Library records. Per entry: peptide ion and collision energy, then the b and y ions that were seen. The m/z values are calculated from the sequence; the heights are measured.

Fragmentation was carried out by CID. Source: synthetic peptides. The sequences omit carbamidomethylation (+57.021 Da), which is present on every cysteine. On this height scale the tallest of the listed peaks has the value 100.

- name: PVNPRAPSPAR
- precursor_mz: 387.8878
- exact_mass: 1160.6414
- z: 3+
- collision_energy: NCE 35
m/e,rel_int,annotation
483.267,100,y9^2+
532.802,15,y10^2+
426.246,14,y8^2+
197.128,7,b2
311.171,4,b3
343.209,1,y3
318.185,1,b6^2+
527.294,1,y5
377.720,1,y7^2+
282.666,1,b5^2+
175.119,1,y1
598.331,1,y6
494.272,1,b10^2+
264.150,1,y5^2+
430.241,1,y4
410.227,1,b8^2+
635.362,1,b6
458.754,1,b9^2+
172.108,1,y3^2+
246.156,1,y2
215.624,1,y4^2+
819.447,1,b8
299.669,1,y6^2+
408.224,1,b4
564.325,1,b5
732.415,1,b7
851.485,1,y8
123.582,1,y2^2+

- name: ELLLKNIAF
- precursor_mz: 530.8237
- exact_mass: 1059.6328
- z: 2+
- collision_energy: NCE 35
m/e,rel_int,annotation
895.561,100,b8
166.086,76,y1
592.345,58,y5
448.284,54,b8^2+
705.429,45,y6
818.513,38,y7
237.123,36,y2
824.524,28,b7
243.134,21,b2
356.218,18,b3
356.224,18,b6^2+
469.302,15,b4
409.760,14,y7^2+
464.250,8,y4
412.766,5,b7^2+
299.202,3,b5^2+
597.397,3,b5
711.440,2,b6
466.302,2,y8^2+
350.207,1,y3
931.598,1,y8

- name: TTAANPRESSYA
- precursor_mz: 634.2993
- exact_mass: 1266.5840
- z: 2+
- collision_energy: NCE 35
m/e,rel_int,annotation
809.379,100,y7
923.422,56,y8
1065.496,40,y10
589.775,39,b11^2+
533.252,39,y10^2+
994.459,28,y9
1015.480,21,b10
459.220,16,b5
928.448,10,b9
253.118,9,y2
345.177,9,b4
712.326,7,y6
712.374,7,b7
583.775,7,y11^2+
274.140,6,b3
841.416,5,b8
203.103,4,b2
508.244,4,b10^2+
556.225,3,y5
556.273,3,b6
462.215,3,y8^2+
340.150,3,y3
497.733,3,y9^2+
427.182,2,y4
1178.544,1,b11
464.728,1,b9^2+
1166.544,1,y11
421.212,1,b8^2+
405.193,1,y7^2+

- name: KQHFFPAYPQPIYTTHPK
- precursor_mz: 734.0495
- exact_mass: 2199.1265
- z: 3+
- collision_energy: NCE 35
m/e,rel_int,annotation
591.319,100,y10^2+
956.520,81,y8
1019.510,65,b8
622.814,36,b10^2+
510.259,31,b8^2+
478.764,29,y8^2+
1181.631,19,y10
688.357,16,b5
756.896,15,y13^2+
746.383,14,y6
972.494,11,y16^2+
1244.621,11,b10
978.991,11,b16^2+
672.851,10,y11^2+
558.785,9,b9^2+
830.430,8,y14^2+
856.446,8,b7
583.320,6,y5
809.414,6,b13^2+
541.288,6,b4
671.341,6,b11^2+
859.467,5,y7
903.964,4,y15^2+
910.462,4,b15^2+
1036.523,3,y17^2+
1084.579,3,y9
727.883,3,b12^2+
428.727,2,b7^2+
394.220,2,b3
244.166,2,y2
344.682,2,b5^2+
482.272,1,y4
708.370,1,y12^2+
393.208,1,b6^2+
257.161,1,b2
381.224,1,y3
430.237,1,y7^2+
1116.562,1,b9
542.793,1,y9^2+
785.409,1,b6
292.164,1,y5^2+
1512.785,1,y13
1344.695,1,y11
241.640,1,y4^2+